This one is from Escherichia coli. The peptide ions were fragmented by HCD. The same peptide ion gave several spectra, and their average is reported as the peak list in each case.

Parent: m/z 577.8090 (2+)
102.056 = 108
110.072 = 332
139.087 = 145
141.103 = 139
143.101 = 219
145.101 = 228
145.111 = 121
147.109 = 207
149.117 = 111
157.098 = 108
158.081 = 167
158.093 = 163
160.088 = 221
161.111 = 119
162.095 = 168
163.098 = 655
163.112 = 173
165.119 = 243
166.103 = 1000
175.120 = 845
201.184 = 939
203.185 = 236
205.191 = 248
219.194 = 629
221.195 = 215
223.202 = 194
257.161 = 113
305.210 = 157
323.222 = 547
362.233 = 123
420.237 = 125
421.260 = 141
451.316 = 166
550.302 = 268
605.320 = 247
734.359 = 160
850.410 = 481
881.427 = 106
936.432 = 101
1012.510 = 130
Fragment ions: 175.120 = y1+ | 421.260 = y3+ | 550.302 = y4+ | 362.233 = b1+ | 605.320 = b3+ | 734.359 = b4+ | 881.427 = b5+ | 158.093 = y1-NH3+ | 257.161 = y2-NH3+ | 102.056 = E immonium | 305.210 = intact tag
Leading candidate: [iTRAQ8plex]-GQDEFVR
ID confidence: 99%
Elemental formula: C43[13C]7H79N14[15N]O16
Monoisotopic mass: 1153.6034 Da
Matched intensity: 23%
Bonds covered: 5 of 6
From protein: Biotin sulfoxide reductase (bisC, P20099)
Residues: 78-84